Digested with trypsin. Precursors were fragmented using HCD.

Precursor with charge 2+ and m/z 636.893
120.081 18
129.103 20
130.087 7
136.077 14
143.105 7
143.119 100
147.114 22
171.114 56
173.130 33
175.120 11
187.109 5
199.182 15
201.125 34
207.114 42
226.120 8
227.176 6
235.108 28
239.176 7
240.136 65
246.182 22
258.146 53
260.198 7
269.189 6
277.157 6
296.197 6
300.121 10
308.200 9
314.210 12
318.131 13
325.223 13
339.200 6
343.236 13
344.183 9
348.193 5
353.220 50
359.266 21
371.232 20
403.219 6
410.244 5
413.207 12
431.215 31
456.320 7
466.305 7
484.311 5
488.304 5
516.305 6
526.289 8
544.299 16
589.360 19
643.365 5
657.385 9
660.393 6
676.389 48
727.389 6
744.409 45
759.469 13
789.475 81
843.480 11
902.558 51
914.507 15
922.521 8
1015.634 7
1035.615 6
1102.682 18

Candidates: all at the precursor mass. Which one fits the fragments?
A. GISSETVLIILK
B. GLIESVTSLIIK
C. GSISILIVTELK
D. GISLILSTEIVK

Which one? D, GISLILSTEIVK.

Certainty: very strong
Peak annotations: 129.10 y1-H2O, 130.09 y1-NH3, 143.12 a2, 147.11 y1, 171.11 b2, 173.13 int IS-CO, 199.18 int LI-CO, 201.13 int IS, 227.18 int LI, 240.14 b3-H2O, 246.18 y2, 258.15 b3, 296.20 int ISL-H2O, 300.12 int STE-H2O, 314.21 int ISL, 318.13 int STE, 343.24 a4, 344.18 int TEI, 353.22 b4-H2O, 359.27 y3, 371.23 b4, 431.22 int LSTE, 456.32 a5, 466.31 b5-H2O, 484.31 b5, 488.30 y4, 589.36 y5, 676.39 y6, 789.48 y7, 902.56 y8, 914.51 b9, 1015.63 y9, 1102.68 y10